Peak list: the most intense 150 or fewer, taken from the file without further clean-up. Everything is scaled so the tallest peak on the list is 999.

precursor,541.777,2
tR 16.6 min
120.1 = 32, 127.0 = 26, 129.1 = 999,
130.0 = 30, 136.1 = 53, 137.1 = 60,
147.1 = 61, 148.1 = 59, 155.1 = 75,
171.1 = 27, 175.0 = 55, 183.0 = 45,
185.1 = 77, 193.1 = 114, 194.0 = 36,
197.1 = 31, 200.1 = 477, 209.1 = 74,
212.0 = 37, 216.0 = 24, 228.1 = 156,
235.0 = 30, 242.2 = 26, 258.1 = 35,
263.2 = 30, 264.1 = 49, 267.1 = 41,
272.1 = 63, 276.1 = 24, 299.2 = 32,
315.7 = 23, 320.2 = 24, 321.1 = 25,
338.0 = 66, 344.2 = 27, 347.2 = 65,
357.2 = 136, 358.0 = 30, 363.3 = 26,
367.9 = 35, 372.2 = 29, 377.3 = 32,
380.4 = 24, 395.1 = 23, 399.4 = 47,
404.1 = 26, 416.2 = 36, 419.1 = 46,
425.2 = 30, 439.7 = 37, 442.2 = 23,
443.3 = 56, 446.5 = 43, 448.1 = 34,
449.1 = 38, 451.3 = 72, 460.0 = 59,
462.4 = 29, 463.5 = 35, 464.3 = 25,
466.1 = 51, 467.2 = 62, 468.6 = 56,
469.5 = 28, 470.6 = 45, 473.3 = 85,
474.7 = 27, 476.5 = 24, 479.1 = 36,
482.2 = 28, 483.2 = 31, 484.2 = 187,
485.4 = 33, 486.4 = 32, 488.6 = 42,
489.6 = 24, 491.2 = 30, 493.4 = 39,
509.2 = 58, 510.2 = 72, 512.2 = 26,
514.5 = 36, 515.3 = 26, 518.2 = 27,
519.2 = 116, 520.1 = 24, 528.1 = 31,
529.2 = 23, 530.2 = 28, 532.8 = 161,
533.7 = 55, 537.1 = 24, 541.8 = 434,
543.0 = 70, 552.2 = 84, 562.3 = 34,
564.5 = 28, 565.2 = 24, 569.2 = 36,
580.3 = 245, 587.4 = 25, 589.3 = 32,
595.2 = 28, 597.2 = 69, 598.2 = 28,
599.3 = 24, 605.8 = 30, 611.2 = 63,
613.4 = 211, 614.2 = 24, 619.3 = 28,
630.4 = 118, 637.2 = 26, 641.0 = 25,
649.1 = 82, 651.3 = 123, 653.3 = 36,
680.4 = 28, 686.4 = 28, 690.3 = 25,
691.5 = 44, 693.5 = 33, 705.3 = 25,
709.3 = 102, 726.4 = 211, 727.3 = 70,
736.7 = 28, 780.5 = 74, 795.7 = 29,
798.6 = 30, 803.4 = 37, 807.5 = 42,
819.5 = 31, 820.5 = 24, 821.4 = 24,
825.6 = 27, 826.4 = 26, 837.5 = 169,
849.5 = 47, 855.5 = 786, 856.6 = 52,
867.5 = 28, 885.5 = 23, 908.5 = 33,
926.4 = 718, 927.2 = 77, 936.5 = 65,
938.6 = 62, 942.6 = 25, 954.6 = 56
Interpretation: (+57.02)-VAEIEHAEK [85%]
Modified residues: carbamidomethylation on the N-terminus
Molecular formula: C46H75N13O17
Bond coverage: 8 of 8
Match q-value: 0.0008
Identified fragments: y1 147.1 | y2 276.1 | y3 347.2 | y4 484.2 | y5 613.4 | y6 726.4 | y7 855.5 | y8 926.4 | b2 228.1 | b3 357.2 | b8 936.5 | y6-NH3 709.3 | a1 129.1 | a2 200.1 | parent-H2O²⁺ 532.8 | y4 iso1 485.4 | y6 iso1 727.3 | y7 iso1 856.6

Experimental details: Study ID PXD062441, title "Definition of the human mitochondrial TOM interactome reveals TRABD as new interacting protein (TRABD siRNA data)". Sample source (organism): Homo sapiens. Conditions of this sample: strain: HEK293 Flp-In T-REx; material: whole cell lysate; medium: SILAC DMEM high glucose with 10% dialyzed FBS; time: 72 h after siRNA transfection; silac mix: TRABD siRNA versus non-targeting siRNA. Protease: trypsin. Spectra from Orbitrap Ascend, fragmentation method HCD. Fragments were measured at unit resolution, so match them within 0.5 m/z.